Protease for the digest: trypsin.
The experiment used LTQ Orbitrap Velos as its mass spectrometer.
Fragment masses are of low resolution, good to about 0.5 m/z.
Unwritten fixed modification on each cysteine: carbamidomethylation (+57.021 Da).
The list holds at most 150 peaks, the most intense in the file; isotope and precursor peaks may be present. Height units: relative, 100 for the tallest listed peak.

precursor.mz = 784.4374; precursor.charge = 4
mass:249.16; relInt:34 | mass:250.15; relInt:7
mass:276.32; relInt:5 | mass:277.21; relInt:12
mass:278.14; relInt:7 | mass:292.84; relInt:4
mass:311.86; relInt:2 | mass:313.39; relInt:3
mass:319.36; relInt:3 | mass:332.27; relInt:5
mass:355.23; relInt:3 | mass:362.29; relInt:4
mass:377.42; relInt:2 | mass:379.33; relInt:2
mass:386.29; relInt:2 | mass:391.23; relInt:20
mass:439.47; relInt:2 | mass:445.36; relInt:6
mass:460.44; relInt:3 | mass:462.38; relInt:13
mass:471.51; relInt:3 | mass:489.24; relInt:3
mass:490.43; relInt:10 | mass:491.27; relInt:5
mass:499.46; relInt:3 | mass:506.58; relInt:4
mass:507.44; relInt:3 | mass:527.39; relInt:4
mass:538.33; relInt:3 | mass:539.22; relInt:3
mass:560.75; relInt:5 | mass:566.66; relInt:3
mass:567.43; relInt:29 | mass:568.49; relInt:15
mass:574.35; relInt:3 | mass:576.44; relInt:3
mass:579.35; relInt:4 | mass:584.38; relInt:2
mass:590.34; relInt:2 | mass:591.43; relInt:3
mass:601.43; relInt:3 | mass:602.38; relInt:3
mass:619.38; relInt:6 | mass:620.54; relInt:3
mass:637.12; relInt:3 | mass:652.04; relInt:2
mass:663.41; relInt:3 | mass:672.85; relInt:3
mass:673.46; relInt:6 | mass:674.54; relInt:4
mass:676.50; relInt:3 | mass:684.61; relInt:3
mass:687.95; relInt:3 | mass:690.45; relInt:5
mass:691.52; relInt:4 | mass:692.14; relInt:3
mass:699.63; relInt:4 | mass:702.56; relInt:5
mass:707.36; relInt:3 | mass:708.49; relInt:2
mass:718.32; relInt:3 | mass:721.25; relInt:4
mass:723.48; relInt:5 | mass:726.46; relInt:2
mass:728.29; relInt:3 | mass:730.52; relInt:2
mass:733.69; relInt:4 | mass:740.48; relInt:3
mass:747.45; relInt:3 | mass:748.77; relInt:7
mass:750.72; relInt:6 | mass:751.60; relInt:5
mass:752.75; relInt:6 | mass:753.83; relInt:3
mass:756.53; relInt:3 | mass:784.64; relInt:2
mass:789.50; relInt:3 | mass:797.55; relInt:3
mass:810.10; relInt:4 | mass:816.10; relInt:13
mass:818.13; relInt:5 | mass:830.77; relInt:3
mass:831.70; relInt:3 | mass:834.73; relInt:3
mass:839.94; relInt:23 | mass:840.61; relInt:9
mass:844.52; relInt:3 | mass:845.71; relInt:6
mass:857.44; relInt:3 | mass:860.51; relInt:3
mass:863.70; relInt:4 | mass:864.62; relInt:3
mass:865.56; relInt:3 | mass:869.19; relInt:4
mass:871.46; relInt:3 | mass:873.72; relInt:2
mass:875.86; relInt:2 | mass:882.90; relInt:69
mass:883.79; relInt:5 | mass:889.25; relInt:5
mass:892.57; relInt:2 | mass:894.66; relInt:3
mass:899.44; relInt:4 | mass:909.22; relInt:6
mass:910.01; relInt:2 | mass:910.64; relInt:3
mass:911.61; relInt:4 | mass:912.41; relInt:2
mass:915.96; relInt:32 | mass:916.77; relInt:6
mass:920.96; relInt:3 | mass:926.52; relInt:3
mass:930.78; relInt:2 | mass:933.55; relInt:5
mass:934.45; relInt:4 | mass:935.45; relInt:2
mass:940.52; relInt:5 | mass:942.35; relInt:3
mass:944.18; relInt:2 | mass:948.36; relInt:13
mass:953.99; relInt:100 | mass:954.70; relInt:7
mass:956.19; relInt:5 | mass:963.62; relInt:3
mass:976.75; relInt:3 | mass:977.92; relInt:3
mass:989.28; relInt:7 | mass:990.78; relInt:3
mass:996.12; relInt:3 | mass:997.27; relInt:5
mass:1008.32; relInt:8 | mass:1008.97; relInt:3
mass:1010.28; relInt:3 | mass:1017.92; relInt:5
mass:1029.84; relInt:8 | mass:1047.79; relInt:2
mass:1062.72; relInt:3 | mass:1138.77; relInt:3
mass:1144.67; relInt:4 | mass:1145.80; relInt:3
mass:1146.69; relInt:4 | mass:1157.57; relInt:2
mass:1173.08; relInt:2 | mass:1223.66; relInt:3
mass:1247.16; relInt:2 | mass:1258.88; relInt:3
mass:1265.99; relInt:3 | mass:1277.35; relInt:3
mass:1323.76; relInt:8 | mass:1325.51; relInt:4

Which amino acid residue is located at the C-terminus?
Arginine (R)

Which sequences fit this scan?
#1 LYNVEATSYALLALLARKDFDTVPPVVR (prob. 99%)

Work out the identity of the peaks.
mz,ion
249.16,a2
277.21,b2
391.23,b3
462.38,a4
490.43,b4
567.43,y5
619.38,b5
620.54,b5 13C
690.45,b6
816.10,y22+++
839.94,y23+++
882.90,y24+++ or y8
915.96,y25+++
953.99,y26+++
1144.67,y10
1145.80,y10 13C